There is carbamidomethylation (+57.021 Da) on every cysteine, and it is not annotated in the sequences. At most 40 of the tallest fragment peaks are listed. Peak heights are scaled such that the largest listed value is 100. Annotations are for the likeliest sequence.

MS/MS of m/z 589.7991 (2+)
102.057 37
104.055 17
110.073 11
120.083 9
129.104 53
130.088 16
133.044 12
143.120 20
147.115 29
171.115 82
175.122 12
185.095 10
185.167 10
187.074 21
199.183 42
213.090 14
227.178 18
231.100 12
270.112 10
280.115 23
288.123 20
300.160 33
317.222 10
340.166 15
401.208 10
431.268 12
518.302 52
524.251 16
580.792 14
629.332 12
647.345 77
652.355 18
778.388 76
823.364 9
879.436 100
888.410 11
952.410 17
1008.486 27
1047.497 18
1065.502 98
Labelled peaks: 147.115 is y1 +K, 317.222 is y3 +GL, 431.268 is y4 +N, 518.302 is y5 +S, 647.345 is y6 +E, 778.388 is y7 +M, 879.436 is y8 +T, 1008.486 is y9 +E, 1065.502 is y10 +G, 171.115 is b2 +LG, 300.160 is b3 +E, 401.208 is b4 +T, 129.104 is y1-H2O, 130.088 is y1-NH3, 629.332 is y6-H2O, 1047.497 is y10-H2O, 524.251 is y10-H2O^2, 143.120 is a2, 580.792 is prec-H2O^2, 187.074 is internal-GE, 213.090 is internal-ET-H2O, 231.100 is internal-ET, 270.112 is internal-GET-H2O, 288.123 is internal-GET, 102.057 is E immonium, 104.055 is M immonium
Plausible peptides: {"LGETMESNGLK": "confident"}
Modifications: none
Calculated monoisotopic mass: 1177.5649 Da
Mass error: +15.9 ppm
Intensity explained: 80%
Backbone bonds with an ion: 9 of 10
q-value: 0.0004
From protein: diphosphomevalonate decarboxylase (mvaD, A0AAW9K9M8)
Location: 231-241

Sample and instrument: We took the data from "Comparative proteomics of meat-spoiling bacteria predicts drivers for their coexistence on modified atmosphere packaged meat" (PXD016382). Recorded for this sample: material: bacterial cells; medium: meat simulation medium; time: exponential growth phase. Enzyme: trypsin. MS2 spectra: HCD, acquired on Q Exactive HF-X.